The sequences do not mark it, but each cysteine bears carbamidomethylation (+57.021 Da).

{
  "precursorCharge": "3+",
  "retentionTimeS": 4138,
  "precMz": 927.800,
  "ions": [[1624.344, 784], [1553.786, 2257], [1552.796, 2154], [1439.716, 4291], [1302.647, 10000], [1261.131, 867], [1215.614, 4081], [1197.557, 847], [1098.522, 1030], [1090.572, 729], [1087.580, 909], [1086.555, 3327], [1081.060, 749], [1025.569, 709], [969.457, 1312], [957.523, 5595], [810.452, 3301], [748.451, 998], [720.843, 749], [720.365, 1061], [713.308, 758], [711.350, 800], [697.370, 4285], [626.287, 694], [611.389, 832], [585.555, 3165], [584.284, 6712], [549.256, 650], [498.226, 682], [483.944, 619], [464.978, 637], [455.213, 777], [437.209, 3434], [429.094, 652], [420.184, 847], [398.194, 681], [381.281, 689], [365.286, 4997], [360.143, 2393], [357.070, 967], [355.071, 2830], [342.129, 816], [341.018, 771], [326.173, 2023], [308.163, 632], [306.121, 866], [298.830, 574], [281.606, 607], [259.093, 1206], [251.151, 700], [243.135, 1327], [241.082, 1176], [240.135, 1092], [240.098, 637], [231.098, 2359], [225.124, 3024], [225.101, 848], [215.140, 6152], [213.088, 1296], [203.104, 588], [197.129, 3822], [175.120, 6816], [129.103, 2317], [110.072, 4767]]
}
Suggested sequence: ELTEEEKQQILHSEEFLIFFDR as its M+1 isotope, probability 0.90
PTMs: none | Formula: C126H190N30O41 | Calculated mass: 2779.3705 Da | Matched intensity: 71% | Species: Homo sapiens
Fragment annotation: immonium H (110.072); y1 (175.120); int. TE-CO (203.104); int. TE-H2O (213.088); a2 (215.140); int. HS (225.101); b2-H2O (225.124); int. TE (231.098); int. EE-H2O (241.082); b2 (243.135); int. LH (251.151); int. EE (259.093); b3-H2O (326.173); int. TEE-H2O (342.129); int. TEE (360.143); y3-NH3 (420.184); y3 (437.209); b4-H2O (455.213); b9-H2O++ (549.256); y4 (584.284); y5 (697.370); y11-H2O++ (711.350); b6-H2O (713.308); y11++ (720.365); y6 (810.452); y7 (957.523); b8-H2O (969.457); y17-H2O++ (1081.060); y8 (1086.555); y9 (1215.614); y20-NH3++ (1261.131); y10 (1302.647); y11 (1439.716); y12 (1552.796)

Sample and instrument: Taxonomy: Homo sapiens. Enzyme: trypsin. Fragmentation by HCD.